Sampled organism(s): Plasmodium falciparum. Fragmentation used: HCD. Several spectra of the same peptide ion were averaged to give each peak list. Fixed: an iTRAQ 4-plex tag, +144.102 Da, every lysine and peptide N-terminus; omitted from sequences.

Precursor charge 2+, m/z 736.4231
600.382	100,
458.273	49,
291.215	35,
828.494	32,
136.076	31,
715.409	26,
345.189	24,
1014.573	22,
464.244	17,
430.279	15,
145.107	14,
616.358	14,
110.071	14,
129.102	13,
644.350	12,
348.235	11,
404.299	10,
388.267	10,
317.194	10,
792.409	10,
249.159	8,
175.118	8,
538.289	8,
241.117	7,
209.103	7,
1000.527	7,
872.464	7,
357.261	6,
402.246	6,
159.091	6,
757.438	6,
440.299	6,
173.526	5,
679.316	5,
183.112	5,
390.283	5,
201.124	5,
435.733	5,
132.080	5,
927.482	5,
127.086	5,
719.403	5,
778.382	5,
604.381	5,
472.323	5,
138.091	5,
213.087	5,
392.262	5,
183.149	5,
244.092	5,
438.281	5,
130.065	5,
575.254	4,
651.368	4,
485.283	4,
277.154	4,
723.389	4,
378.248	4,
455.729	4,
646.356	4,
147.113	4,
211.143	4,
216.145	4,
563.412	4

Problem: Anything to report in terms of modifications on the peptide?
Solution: None.

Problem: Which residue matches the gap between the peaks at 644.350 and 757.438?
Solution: A difference of 113.088 is observed; it matches leucine or isoleucine (L/I), residue mass 113.084.

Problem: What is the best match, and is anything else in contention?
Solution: AELWLDGALLAR [0.99]

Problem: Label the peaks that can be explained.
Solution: {"175.118": "y1 +R", "472.323": "y4 +LLA", "600.382": "y6 +GA", "715.409": "y7 +D", "828.494": "y8 +L", "1014.573": "y9 +W", "216.145": "b1 +A", "345.189": "b2 +E", "458.273": "b3 +L", "644.350": "b4 +W", "757.438": "b5 +L", "872.464": "b6 +D", "1000.527": "b8 +GA", "317.194": "a2", "430.279": "a3", "616.358": "a4", "244.092": "int(DGA)", "159.091": "imm(W)", "145.107": "cleaved tag"}

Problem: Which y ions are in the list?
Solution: y1, y4, y6, y7, y8 and y9.

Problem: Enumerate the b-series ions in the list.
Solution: b1, b2, b3, b4, b5, b6 and b8.